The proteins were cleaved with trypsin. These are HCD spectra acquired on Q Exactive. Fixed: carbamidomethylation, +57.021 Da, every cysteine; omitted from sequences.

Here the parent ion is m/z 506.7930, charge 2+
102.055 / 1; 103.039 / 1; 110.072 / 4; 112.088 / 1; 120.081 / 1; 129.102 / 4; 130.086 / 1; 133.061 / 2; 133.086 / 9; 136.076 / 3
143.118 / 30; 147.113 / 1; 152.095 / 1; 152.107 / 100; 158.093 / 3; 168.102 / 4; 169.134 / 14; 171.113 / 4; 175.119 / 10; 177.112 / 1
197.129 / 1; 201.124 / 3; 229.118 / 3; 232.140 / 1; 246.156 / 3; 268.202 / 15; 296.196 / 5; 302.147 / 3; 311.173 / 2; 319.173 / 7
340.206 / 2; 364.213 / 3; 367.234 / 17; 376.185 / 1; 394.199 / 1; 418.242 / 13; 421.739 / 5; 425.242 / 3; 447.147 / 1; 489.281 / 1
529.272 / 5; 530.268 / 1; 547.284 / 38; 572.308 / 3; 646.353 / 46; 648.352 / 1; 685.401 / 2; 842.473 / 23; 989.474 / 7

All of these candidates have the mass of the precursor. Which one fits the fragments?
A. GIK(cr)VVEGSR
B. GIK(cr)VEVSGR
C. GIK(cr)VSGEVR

B - GIK(cr)VEVSGR.

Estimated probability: 99%
Fragment annotation:
  175.12 y1
  232.14 y2
  319.17 y3
  418.24 y4
  547.28 y5
  646.35 y6
  842.47 y7
  421.74 y7 2+
  171.11 b2
  367.23 b3
  158.09 y1-NH3
  302.15 y3-NH3
  529.27 y5-H2O
  143.12 a2
  201.12 internal-VE-CO
  229.12 internal-VE
  268.20 internal-K(cr)V-CO
  296.20 internal-K(cr)V
  425.24 internal-K(cr)VE
  102.06 imm E
  112.09 imm R-NH3